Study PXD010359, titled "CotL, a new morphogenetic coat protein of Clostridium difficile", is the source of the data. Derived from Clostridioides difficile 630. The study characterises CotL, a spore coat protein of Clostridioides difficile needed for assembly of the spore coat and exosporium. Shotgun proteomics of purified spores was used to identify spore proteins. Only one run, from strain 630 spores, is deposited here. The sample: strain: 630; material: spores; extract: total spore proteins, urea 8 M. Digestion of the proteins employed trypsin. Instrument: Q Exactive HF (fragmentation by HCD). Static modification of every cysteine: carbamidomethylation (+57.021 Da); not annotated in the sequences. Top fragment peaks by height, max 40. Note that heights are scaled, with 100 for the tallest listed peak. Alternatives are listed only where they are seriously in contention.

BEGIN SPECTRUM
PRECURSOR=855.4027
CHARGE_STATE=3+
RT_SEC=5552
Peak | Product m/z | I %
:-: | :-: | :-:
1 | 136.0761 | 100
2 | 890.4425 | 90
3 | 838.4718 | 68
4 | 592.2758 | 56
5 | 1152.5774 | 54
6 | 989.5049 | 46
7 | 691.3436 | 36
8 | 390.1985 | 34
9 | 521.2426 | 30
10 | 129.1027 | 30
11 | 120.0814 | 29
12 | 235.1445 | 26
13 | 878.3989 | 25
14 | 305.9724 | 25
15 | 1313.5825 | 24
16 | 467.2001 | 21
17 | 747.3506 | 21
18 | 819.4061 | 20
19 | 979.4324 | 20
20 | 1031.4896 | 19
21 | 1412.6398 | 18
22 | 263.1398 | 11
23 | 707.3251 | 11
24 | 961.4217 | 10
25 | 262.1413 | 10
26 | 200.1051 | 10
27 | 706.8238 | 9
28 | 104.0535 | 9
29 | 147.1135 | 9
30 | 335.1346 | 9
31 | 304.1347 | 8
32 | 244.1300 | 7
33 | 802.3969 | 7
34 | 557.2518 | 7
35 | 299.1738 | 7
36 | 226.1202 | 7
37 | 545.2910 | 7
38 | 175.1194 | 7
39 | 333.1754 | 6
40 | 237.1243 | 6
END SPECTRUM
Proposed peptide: KDLGMMAMTYGNVYVAQVAMGADK
Reliability: 99%
Runners-up: none
Theoretical neutral mass: 2563.1943 Da | Share of listed intensity explained: 82% | Cleavages seen: 16 of 23 | Measured neutral mass: 2563.186 Da | Order not fixed by the main ion series: K1-D2, L3-A7, Y10-N12
Annotated peaks: M immonium (104.0535), y1-H2O (129.1027), Y immonium (136.0761), y1 (147.1135), internal-AQ (200.1051), b2-H2O (226.1202), internal-VY-CO (235.1445), b2 (244.1300), y2 (262.1413), internal-VY (263.1398), internal-VAQ (299.1738), internal-AMT (304.1347), y3 (333.1754), internal-YGN (335.1346), y4 (390.1985), internal-AMTY (467.2001), y5 (521.2426), y6 (592.2758), y7 (691.3436), b13²⁺ (706.8238), b13²⁺ 13C (707.3251), b7 (747.3506), y8 (819.4061), b8 (878.3989), y9 (890.4425), b9-H2O (961.4217), b9 (979.4324), y10 (989.5049), y11 (1152.5774), b12 (1313.5825), b13 (1412.6398)